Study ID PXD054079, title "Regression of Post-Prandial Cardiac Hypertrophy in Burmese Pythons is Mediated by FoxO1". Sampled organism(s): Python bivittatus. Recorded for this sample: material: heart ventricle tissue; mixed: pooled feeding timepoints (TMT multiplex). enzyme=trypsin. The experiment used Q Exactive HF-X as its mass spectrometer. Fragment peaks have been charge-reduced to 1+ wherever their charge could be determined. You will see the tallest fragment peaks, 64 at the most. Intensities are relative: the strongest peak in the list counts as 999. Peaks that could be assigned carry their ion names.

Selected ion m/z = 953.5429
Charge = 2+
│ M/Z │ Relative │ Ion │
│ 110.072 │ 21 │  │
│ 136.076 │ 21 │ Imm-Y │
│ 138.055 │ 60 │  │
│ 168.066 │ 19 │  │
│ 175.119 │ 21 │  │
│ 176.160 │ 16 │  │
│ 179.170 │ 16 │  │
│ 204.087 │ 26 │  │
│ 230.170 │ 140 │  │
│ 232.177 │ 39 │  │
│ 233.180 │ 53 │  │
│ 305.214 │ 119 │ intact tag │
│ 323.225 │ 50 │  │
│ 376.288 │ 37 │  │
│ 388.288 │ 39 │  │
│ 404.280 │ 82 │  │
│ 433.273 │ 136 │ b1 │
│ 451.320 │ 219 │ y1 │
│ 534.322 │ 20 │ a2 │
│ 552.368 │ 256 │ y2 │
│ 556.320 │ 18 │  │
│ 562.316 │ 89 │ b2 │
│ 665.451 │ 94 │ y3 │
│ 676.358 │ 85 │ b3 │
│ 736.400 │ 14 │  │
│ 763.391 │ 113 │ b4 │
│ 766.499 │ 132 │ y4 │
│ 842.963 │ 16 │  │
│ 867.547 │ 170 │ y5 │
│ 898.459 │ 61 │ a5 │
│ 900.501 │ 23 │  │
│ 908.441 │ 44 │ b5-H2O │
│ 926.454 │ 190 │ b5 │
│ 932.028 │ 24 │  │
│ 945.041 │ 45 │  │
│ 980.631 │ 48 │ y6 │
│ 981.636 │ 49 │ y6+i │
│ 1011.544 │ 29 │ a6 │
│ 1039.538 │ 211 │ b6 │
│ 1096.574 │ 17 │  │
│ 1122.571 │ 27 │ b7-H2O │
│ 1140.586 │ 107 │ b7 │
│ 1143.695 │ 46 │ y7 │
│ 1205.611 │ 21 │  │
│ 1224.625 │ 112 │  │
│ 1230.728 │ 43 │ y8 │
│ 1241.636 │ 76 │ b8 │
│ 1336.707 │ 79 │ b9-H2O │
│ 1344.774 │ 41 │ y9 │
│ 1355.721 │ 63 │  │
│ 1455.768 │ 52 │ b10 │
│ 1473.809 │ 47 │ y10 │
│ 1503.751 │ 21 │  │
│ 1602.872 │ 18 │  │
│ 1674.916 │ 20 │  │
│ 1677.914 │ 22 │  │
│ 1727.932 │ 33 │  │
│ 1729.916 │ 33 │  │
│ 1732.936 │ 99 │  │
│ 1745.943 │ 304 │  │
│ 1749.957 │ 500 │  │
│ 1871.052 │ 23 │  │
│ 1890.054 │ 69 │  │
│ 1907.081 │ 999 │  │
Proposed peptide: (+304.21)-QENSYLTTITK(+304.21)
Probability correct: 99%
Modifications: a TMTpro tag on the N-terminus and a TMTpro tag on K11 | Precursor error: +0.4 ppm | Intensity explained: 46% | Cleavages seen: 10 of 10 | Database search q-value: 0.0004 | Neutral mass: 1905.071 Da | Stretches of unproven order: none